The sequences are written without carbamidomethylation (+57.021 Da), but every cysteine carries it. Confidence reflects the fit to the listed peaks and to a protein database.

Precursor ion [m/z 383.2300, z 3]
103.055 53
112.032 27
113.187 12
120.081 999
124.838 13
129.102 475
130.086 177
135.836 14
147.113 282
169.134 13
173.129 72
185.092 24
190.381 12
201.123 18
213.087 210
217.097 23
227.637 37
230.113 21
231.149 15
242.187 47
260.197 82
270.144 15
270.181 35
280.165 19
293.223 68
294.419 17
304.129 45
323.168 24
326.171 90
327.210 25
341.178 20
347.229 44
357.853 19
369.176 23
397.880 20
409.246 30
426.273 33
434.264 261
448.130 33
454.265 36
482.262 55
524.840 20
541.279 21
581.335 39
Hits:
- IKPDLFSSIK (secure)
Monoisotopic mass: 1146.6649 Da | Explained intensity: 81% | Backbone bonds with an ion: 7 of 9 | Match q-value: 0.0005 | Protein: Uncharacterized protein (TPE_2547, S6A962) | Stretches of unproven order: I1-K2, P3-D4
Fragment assignments:
y1 147.113
y2 260.197
y3 347.229
y4 434.264
y5 581.335
b2 242.187
b4 454.265
b4++ 227.637
y1-H2O 129.102
y1-NH3 130.086
a4 426.273
internal-SI-CO 173.129
internal-PD-CO 185.092
internal-SI 201.123
internal-PD 213.087
internal-PDL 326.171
F immonium 120.081

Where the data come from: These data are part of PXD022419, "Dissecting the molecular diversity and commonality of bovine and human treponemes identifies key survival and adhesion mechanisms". The sample: organism: Treponema pedis; material: cell pellet. Enzymatic digestion was performed using trypsin. Which instrument? Q Exactive.